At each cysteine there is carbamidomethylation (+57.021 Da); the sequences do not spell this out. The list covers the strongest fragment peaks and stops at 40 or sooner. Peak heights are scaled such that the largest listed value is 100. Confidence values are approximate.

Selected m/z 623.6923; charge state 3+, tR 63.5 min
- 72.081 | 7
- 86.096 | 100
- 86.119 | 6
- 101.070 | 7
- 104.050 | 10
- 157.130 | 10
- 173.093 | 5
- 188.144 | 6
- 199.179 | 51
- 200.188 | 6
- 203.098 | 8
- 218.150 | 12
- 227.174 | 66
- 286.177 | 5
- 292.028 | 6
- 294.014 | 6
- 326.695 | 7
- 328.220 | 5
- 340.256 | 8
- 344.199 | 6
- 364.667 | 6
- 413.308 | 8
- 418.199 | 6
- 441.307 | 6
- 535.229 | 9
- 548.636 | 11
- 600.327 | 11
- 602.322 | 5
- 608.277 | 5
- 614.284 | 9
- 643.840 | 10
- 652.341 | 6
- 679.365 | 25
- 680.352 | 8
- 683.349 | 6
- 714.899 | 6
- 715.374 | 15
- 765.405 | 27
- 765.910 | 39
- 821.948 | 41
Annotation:
mz,ion
218.150,y2
600.327,y12^2+
643.840,y13^2+
679.365,y14^2+
765.405,y16^2+
821.948,y17^2+
227.174,b2
340.256,b3
441.307,b4
199.179,a2
173.093,internal TA
286.177,internal ITA
328.220,internal LIT
72.081,imm. V
86.096,imm. L/I
101.070,imm. Q
765.910,y16^2+ isotope
Putative peptide: ILITAASGGVGHYAVQLAK
Probability: 90%
Mods: none
Molecular formula: C85H141N23O24
Monoisotopic mass: 1868.0520 Da
Precursor mass error: +1.7 ppm
Intensity explained: 71%
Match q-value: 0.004
Observed mass: 1868.055 Da
Peptide ends: one end was not made by the enzyme
Order not shown by the fragments: G8-L17, A18-K19

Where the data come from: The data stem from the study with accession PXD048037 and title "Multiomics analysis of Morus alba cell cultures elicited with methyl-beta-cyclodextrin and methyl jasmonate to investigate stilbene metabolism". The sample originates from Morus alba. The sample: material: suspension culture cells; extract: total protein, phenol extraction, tryptic digest; time: 24 h. Protein digestion was performed with trypsin. The fragmentation method was CID, and the measurements were made on 6550 iFunnel Q-TOF LC/MS.